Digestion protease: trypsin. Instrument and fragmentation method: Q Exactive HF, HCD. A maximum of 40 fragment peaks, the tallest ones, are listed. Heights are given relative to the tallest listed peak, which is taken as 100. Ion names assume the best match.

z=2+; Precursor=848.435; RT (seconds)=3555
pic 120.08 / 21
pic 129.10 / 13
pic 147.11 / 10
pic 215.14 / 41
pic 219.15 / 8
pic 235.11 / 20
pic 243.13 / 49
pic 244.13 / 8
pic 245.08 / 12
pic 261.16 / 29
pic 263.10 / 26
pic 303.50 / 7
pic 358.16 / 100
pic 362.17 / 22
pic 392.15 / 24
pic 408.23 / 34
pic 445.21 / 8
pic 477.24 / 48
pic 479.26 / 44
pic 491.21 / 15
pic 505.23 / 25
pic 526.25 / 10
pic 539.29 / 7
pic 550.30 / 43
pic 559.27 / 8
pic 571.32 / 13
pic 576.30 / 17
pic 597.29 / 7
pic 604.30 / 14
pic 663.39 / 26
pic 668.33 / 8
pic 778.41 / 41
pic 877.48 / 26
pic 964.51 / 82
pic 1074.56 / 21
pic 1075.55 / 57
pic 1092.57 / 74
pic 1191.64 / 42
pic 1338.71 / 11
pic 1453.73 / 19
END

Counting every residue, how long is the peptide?
Length: 15 residues.

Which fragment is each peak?
ion	m/z
y_1+	147.11
y_2+	261.16
y_3+	408.23
y_4+	479.26
y_5+	550.30
y_6+	663.39
y_7+	778.41
y_8+	877.48
y_9+	964.51
y_10+	1092.57
y_11+	1191.64
y_12+	1338.71
y_13+	1453.73
b_2+	243.13
b_3+	358.16
b_4+	505.23
b_5+	604.30
y_1-H2O+	129.10
y_2-NH3+	244.13
y_10-H2O+	1074.56
y_10-NH3+	1075.55
a_2+	215.14
a_4+	477.24
a_5+	576.30
internal DF-CO	235.11
internal ED	245.08
internal DF	263.10
internal DFV	362.17
internal EDF	392.15
internal EDFV	491.21
immonium F	120.08

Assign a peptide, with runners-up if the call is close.
LEDFVQSVDIAAFNK, probability 0.99